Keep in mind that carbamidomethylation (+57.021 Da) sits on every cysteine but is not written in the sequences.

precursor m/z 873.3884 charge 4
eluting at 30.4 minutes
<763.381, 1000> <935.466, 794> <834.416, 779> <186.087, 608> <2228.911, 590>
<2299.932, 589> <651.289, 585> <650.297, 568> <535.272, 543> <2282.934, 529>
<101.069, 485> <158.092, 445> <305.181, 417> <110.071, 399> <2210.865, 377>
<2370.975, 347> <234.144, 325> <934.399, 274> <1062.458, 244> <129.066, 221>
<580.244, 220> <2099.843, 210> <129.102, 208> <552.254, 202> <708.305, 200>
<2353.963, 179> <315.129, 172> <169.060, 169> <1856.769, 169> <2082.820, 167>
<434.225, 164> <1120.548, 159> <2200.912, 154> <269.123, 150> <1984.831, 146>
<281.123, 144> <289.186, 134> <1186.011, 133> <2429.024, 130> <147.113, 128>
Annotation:
H immonium	110.071
int AG	129.066
y1-18	129.102
y1	147.113
a2	158.092
b2-17	169.060
b2	186.087
y2	234.144
y3	305.181
b3	315.129
y4	434.225
y5	535.272
a5	552.254
b5	580.244
y6	650.297
b6	651.289
b7	708.305
y7	763.381
y8	834.416
b9	934.399
y9	935.466
b10	1062.458
y11	1120.548
b17	1856.769
a20	2200.912
b20	2228.911
b21-17	2282.934
b21	2299.932
b22-17	2353.963
b22	2370.975
Interpretation: NAEQHAGPEQQTGNQEHENEAAGQTALDTEASK [very strong]
Mods: none | Chemical formula: C139H216N46O60 | Share of listed intensity explained: 85% | Bond coverage: 20 of 32 | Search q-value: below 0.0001 | Protein: Protein GrpE (grpE, A0AA87NVC7) | Residues: 45-77 | Observed mass: 3489.524 Da

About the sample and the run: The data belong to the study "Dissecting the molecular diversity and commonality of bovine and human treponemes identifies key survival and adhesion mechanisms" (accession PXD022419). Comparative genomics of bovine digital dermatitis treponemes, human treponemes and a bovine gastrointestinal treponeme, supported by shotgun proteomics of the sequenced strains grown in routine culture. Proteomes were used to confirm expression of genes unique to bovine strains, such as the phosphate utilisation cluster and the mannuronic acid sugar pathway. Sample conditions: material: cell pellet. The protease used was trypsin. MS used: Q Exactive.